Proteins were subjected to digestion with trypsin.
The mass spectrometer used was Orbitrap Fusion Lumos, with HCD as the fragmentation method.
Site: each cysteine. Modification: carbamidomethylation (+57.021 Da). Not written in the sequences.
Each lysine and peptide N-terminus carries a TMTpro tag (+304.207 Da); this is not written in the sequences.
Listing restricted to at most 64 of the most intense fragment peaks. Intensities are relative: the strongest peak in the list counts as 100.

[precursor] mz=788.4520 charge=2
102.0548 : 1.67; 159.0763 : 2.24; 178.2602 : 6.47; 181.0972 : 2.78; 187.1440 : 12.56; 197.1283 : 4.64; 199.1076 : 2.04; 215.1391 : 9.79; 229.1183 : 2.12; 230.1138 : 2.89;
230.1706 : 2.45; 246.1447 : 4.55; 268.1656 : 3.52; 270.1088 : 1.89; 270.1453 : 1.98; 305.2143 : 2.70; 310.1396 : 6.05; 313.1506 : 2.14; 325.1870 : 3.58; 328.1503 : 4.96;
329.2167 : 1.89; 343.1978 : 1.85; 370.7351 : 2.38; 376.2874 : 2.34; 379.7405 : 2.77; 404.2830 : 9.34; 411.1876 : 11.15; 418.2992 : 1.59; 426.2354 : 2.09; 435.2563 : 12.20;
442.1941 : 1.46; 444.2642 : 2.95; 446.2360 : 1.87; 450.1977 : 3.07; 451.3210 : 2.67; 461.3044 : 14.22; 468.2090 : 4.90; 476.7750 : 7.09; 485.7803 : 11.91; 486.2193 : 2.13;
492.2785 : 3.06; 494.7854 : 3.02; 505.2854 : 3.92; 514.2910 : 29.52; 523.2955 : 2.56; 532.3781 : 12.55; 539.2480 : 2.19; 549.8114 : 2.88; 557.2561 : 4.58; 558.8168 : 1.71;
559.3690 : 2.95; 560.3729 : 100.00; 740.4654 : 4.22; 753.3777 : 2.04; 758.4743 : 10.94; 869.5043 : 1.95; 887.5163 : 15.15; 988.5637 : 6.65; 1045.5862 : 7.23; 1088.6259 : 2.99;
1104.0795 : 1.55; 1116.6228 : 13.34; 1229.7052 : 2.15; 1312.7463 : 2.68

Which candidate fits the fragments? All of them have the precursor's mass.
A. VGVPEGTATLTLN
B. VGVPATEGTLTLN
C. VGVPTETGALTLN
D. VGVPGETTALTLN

Answer: C
The matched b and y ions number 6 for A, 6 for B, 10 for C and 7 for D.

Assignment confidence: 0.99
Peak assignments: 102.05 immonium E, 159.08 int TG, 181.10 int PT-H2O, 187.14 int LT-CO, 197.13 int VP, 199.11 int PT, 215.14 int LT, 229.12 y_2-NH3, 230.11 int TGA, 246.14 y_2, 305.21 cleaved tag, 310.14 int PTE-H2O, 328.15 int PTE, 343.20 int TGAL, 376.29 a_1, 404.28 b_1, 461.30 b_2, 486.22 int PTETG, 514.29 y_5-NH3, 532.38 a_3, 557.26 int PTETGA, 560.37 b_3, 740.47 b_5-H2O, 758.47 b_5, 869.50 b_6-H2O, 887.52 b_6, 988.56 b_7, 1045.59 b_8, 1088.63 a_9, 1116.62 b_9, 1229.71 b_10, 1312.75 b_11-H2O